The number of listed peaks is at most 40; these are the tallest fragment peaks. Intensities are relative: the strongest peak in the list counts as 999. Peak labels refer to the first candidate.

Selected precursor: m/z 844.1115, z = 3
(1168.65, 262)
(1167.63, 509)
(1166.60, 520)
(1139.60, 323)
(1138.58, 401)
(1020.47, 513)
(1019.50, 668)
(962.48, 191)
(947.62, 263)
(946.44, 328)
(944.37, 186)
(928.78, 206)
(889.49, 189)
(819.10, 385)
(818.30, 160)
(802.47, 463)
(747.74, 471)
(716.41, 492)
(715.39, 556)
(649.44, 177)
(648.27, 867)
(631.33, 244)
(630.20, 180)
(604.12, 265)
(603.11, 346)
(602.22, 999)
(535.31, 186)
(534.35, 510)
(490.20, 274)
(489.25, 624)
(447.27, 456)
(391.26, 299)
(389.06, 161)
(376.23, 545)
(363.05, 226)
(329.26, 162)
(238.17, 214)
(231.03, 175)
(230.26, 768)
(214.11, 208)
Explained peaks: [(376.23, "y(1)"), (447.27, "y(2)"), (534.35, "y(3)"), (648.27, "y(4)"), (889.49, "y(7)"), (946.44, "y(8)"), (329.26, "b(1)"), (489.25, "b(2)"), (602.22, "b(3)"), (715.39, "b(4)"), (802.47, "b(5)"), (962.48, "b(6)"), (1019.50, "b(7)"), (631.33, "y(4)-17"), (944.37, "b(6)-18"), (1166.60, "y(10) or b(8)"), (490.20, "b(2) iso1"), (535.31, "y(3) iso1"), (603.11, "b(3) iso1"), (649.44, "y(4) iso1"), (1020.47, "b(7) iso1")]
Interpretation: (tmt)-VC(cam)LISC(cam)GFPTGYGAAVNSAK(tmt) 99%
Modified residues: a TMT 6/10/11-plex tag on the N-terminus, carbamidomethylation on C2, carbamidomethylation on C6 and a TMT 6/10/11-plex tag on K20 | Theoretical neutral mass: 2529.3125 Da | Precursor error: +0.0 ppm | Backbone bonds with an ion: 13 of 19 | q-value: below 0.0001 | From protein: Alcohol dehydrogenase 6A (class V) (Adh6a, E9Q5Z6) | Residues whose order the peaks leave open: F8-Y12, A14-V16

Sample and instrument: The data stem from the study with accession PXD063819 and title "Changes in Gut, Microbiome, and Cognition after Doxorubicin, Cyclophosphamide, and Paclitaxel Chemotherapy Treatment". Sample origin: Mus musculus. Digestion enzyme: trypsin. Instrument | Orbitrap Eclipse. Fragments were measured at unit resolution, so match them within 0.5 m/z.